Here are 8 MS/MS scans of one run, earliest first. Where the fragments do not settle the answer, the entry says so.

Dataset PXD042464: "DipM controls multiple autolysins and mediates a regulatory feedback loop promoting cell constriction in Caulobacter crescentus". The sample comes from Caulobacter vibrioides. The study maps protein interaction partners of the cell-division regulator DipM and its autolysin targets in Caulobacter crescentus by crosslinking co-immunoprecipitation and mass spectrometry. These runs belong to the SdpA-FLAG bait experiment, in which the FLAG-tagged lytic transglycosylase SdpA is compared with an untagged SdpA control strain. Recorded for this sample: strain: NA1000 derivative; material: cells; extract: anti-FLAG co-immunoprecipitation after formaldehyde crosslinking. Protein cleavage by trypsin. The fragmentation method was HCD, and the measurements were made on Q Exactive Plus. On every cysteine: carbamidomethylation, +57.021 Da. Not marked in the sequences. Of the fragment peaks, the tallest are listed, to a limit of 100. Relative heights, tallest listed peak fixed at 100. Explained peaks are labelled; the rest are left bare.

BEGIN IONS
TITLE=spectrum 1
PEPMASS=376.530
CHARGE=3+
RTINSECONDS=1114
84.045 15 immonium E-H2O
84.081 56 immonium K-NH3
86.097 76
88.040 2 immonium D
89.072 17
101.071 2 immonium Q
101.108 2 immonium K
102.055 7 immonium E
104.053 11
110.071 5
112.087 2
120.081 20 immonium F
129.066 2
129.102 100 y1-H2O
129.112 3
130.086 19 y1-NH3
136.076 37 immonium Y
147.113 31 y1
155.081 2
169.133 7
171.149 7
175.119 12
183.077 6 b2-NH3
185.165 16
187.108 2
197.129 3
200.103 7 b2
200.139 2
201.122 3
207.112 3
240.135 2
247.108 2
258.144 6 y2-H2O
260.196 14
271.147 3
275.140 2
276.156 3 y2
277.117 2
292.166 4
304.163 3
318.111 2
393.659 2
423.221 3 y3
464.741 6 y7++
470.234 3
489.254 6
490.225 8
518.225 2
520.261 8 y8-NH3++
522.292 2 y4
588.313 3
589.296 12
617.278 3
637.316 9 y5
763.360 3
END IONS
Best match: AQYKDVFEK (prob. 99%)
PTMs: none | Theoretical neutral mass: 1126.5659 Da | Share of listed intensity explained: 58% | Cleavages seen: 6 of 8 | Source protein: Dihydrolipoyllysine-residue succinyltransferase component of 2-oxoglutarate dehydrogenase complex (sucB, A0A0H3C529)

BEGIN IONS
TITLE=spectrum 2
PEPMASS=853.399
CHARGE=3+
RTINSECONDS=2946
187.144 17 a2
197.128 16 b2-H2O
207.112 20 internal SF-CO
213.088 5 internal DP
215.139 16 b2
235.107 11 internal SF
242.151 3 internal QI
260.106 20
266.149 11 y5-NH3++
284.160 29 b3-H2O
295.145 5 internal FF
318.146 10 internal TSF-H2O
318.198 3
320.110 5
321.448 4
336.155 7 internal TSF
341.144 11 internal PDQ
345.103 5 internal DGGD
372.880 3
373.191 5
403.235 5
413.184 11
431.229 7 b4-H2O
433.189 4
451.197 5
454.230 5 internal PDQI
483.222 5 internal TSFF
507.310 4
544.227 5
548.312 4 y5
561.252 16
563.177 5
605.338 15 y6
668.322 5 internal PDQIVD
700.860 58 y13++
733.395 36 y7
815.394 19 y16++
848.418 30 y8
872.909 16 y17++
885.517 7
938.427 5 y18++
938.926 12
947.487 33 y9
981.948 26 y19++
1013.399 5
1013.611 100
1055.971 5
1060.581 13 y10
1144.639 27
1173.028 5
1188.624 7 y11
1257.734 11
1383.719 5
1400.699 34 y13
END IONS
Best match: ITSFFSMDGGDPDQIVDQGTGSKR (prob. 99%)
PTMs: none | Theoretical neutral mass: 2557.1755 Da | Share of listed intensity explained: 64% | Cleavages seen: 13 of 23 | Source protein: Aminoacyl-histidine dipeptidase (CCNA_03127, A0A0H3CE08)
Apparently also in the isolation window: GMMQLMPATASLVARK (2+, m/z 852.95): b3 320.110, b5 561.252, y10 1013.611, y12 1257.734

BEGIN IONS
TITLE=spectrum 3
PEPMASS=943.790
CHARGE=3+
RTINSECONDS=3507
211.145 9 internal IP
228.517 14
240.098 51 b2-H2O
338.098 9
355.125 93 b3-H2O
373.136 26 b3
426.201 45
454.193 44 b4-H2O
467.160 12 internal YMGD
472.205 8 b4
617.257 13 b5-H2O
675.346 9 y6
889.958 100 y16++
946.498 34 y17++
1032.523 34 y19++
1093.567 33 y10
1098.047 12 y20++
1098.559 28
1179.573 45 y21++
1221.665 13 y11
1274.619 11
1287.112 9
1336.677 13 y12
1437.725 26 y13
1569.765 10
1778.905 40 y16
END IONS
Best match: EQDVYMGDIPLMTDKGTFIVNGTER (prob. 90%)
PTMs: none | Theoretical neutral mass: 2828.3361 Da | Share of listed intensity explained: 83% | Cleavages seen: 11 of 24 | Source protein: DNA-directed RNA polymerase subunit beta (rpoB, B8GZW7)

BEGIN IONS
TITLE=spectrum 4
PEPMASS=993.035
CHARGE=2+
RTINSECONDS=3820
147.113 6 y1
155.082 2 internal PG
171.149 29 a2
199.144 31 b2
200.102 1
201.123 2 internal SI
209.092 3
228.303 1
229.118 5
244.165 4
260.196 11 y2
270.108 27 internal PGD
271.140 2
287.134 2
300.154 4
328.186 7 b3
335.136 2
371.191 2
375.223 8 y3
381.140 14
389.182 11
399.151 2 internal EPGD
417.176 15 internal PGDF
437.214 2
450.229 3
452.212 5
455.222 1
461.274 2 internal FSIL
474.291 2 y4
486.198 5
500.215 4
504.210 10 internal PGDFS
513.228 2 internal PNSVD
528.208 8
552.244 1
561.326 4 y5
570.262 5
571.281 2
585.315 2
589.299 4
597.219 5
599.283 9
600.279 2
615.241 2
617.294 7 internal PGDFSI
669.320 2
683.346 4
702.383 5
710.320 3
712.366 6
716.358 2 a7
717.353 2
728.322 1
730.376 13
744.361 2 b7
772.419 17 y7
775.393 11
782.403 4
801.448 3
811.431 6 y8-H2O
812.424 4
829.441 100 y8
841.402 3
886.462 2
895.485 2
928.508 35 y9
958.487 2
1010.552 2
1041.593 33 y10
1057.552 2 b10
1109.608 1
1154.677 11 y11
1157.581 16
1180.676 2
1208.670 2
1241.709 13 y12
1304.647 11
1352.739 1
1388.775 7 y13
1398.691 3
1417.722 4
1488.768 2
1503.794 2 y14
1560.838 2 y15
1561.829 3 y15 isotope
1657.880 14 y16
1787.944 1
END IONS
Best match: VVEPGDFSILVGPNSVDLK (prob. 99%)
PTMs: none | Theoretical neutral mass: 1984.0517 Da | Share of listed intensity explained: 65% | Cleavages seen: 16 of 18 | Source protein: beta-glucosidase (CCNA_03149, A0A0H3CBJ4)
Apparently also in the isolation window: DIAAQAIFPAVDPLDSTSR (2+, m/z 994.01): b2 229.118, b3 300.154, b4 371.191, y4 450.229, y7 775.393, y11 1157.581, y12 1304.647, y13 1417.722, y14 1488.768

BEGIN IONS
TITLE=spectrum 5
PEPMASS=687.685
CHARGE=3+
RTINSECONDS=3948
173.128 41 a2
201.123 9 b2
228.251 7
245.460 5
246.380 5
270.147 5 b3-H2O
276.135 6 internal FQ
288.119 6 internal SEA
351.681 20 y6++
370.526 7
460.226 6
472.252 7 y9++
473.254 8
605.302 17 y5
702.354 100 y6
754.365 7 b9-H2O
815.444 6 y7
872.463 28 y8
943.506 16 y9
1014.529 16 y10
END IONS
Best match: SLSEAAAAAFQAAGLPPEFGR (prob. 90%)
PTMs: none | Theoretical neutral mass: 2060.0327 Da | Share of listed intensity explained: 88% | Cleavages seen: 7 of 20 | Source protein: Arginine--tRNA ligase (argS, B8H4W0)

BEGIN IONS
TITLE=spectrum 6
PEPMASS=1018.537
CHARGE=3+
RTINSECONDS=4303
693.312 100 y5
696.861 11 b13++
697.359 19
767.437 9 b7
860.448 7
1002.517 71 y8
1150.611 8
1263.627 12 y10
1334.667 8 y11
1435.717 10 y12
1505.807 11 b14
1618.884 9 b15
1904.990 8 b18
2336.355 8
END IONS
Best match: EVLRPTAPQVDDALLTANFPLVPFCNR (prob. 90%)
PTMs: only the fixed ones | Theoretical neutral mass: 3052.5804 Da | Share of listed intensity explained: 86% | Cleavages seen: 9 of 26 | Source protein: Aldose 1-epimerase (CCNA_03432, A0A0H3CCA0)

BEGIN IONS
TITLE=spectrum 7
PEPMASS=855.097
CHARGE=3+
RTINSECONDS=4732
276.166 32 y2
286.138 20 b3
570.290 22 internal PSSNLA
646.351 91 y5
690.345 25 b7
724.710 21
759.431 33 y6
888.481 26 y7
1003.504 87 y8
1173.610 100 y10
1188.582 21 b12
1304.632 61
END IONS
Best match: VGEYGIAPSSNLAMGLDELEQLTR (prob. 90%)
PTMs: none | Theoretical neutral mass: 2562.2636 Da | Share of listed intensity explained: 85% | Cleavages seen: 9 of 23 | Source protein: Chemotaxis protein CheA (cheAI, A0A0H3C5E9)

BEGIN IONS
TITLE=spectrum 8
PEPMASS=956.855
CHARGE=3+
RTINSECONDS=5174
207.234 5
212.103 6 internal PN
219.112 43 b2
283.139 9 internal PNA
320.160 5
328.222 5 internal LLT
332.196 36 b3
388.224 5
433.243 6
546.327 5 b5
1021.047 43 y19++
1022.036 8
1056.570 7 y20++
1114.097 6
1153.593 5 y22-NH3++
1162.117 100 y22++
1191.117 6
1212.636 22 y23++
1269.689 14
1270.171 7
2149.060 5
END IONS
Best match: AFLLTPNAPEAAALTGLVVETTEDLRR (prob. 60%); alternatively other (prob. 40%)